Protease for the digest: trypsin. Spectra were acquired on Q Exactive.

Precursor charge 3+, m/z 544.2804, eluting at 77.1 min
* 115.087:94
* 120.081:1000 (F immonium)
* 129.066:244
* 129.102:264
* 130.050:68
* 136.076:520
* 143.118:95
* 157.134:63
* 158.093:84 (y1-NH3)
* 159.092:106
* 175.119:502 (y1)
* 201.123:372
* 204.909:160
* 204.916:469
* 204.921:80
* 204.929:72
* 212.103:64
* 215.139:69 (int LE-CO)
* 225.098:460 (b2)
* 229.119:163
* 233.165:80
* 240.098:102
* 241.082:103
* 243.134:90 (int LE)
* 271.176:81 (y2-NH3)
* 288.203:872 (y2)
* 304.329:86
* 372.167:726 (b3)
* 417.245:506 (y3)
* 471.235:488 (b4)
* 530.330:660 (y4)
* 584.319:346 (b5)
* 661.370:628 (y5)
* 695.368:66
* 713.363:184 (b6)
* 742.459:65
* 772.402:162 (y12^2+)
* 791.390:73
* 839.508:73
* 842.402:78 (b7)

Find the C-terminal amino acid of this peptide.
Residue: arginine (R).

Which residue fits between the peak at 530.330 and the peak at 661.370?
Spacing 131.040 -> methionine (M), residue mass 131.040.

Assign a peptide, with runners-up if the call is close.
SHFVLEEQMLEIR, firm, 99%

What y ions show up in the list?
y1, y2, y3, y4, y5 and y12.